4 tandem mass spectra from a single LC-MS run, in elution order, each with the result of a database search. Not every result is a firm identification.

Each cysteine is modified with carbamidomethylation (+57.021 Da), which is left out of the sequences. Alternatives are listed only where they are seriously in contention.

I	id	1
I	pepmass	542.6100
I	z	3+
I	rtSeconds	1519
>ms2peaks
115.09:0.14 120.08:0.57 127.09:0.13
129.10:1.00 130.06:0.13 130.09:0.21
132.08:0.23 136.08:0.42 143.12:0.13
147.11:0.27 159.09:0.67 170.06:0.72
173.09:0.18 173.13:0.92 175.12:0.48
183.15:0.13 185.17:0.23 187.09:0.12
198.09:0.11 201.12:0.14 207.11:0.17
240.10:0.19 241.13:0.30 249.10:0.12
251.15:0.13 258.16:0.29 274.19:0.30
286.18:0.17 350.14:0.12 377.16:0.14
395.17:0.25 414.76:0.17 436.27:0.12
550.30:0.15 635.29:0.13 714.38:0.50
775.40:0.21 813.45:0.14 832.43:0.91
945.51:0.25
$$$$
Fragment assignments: y(1) +R = 175.12 | y(4) +FVE = 550.30 | y(7) +GPQ = 832.43 | y(8) +L = 945.51 | a(2) = 258.16 | internal EQH-18 = 377.16 | internal EQH = 395.17 | imm F = 120.08 | imm W = 159.09
ID: WVEQHLGPQFVER at M+1 (confidence 60%); alternatively WVEQ[Deamidated]HLGPQFVER (confidence 25%)
The 1 Da shift has two readings: isotope or deamidation.

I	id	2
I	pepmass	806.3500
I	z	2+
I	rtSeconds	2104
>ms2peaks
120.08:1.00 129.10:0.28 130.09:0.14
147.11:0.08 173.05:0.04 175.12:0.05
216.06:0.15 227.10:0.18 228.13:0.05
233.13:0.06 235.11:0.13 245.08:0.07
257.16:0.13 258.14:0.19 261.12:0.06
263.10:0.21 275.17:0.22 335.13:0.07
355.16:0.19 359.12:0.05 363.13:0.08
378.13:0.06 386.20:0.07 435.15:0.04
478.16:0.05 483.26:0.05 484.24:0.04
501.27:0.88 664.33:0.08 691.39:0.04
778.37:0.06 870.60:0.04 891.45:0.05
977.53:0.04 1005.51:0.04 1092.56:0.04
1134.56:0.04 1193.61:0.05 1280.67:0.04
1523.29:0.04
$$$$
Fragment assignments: y(1) +K = 147.11 | y(2) +Q = 275.17 | y(4) +PE = 501.27 | y(5) +Y = 664.33 | y(6) +N = 778.37 | y(7) +L = 891.45 | y(8) +N = 1005.51 | y(9) +E = 1134.56 | b(2) +[Carbamyl]-GD = 216.06 | b(3) +F = 363.13 | b(4) +D = 478.16 | y(1)-18 = 129.10 | y(1)-17 = 130.09 | y(2)-18 = 257.16 | y(2)-17 = 258.14 | y(3)-18 = 386.20 | y(4)-18 = 483.26 | y(4)-17 = 484.24 | a(3) = 335.13 | internal PE = 227.10 | internal NL = 228.13 | internal YP-28 = 233.13 | internal DF-28 = 235.11 | internal DE = 245.08 | internal YP = 261.12 | internal DF = 263.10 | internal PEQ = 355.16 | internal DEN = 359.12 | internal DFD = 378.13 | imm F = 120.08
ID: [Carbamyl]-GDFDENLNYPEQK (confidence 99%)
Intensity explained: 92% | Order not shown by the fragments: G1-D2, P10-E11

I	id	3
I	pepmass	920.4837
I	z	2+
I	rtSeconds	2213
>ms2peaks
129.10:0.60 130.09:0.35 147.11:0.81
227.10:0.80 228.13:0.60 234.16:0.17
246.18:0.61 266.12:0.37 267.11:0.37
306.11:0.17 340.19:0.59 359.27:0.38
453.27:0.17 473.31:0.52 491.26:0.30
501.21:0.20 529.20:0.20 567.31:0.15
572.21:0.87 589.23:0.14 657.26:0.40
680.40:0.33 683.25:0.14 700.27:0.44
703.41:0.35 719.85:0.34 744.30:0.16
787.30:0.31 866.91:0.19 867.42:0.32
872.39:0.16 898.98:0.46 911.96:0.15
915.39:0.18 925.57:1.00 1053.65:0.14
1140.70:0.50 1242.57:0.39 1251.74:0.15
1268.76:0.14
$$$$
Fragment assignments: y(1) +K = 147.11 | y(2) +V = 246.18 | y(3) +L = 359.27 | y(4) +N = 473.31 | y(8) = 925.57 | y(9) +K = 1053.65 | y(10) +S = 1140.70 | y(11) +Q = 1268.76 | y(12)^2+ +H = 703.41 | b(2) +[Carbamyl]-FD = 306.11 | b(4) +EH = 572.21 | b(5) +Q = 700.27 | b(6) +S = 787.30 | b(7) +K = 915.39 | y(1)-18 = 129.10 | y(1)-17 = 130.09 | y(11)-17 = 1251.74 | b(5)-17 = 683.25 | precursor-17^2+ = 911.96 | internal PE = 227.10 | internal LN = 228.13 | internal HQ = 266.12 | internal EH = 267.11 | internal PEI = 340.19 | internal PEIL = 453.27 | internal PEILN = 567.31 | internal PEILNL = 680.40
ID: [Carbamyl]-FDEHQSKPEILNLVK (confidence 99%)
Intensity explained: 77% | Order not shown by the fragments: F1-D2, P8-L11

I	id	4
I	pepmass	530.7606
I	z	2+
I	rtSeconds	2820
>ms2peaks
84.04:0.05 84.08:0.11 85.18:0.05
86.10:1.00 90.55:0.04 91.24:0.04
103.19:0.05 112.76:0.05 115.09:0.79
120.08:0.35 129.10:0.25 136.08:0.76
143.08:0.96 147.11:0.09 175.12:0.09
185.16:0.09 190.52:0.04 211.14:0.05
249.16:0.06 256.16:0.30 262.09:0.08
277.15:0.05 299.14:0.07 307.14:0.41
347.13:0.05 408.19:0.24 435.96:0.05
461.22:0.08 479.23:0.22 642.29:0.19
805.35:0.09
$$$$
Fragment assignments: y(1) +K = 147.11 | y(2) +C = 307.14 | y(3) +T = 408.19 | y(4) +A = 479.23 | y(5) +Y = 642.29 | y(6) +Y = 805.35 | b(1) +[Carbamyl]-V = 143.08 | b(2) +L = 256.16 | y(1)-18 = 129.10 | y(4)-18 = 461.22 | a(1) = 115.09 | internal LY-28 = 249.16 | internal TC = 262.09 | internal LY = 277.15 | imm K-17 = 84.08 | imm L/I = 86.10 | imm Y = 136.08
ID: [Carbamyl]-VLYYATCK (confidence 99%)
Intensity explained: 84% | Order not shown by the fragments: none

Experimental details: Sample from Homo sapiens. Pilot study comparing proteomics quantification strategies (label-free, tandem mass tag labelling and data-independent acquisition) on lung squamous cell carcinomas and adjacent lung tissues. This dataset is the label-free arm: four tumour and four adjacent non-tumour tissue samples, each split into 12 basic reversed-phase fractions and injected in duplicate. Sample conditions: material: lung tissue; clinical group: lung squamous cell carcinoma tumor; method: label-free LC-MS/MS, Q Exactive, basic reversed-phase fractionation; fraction: bRPLC fraction 10. The digest was prepared with trypsin. These are HCD spectra.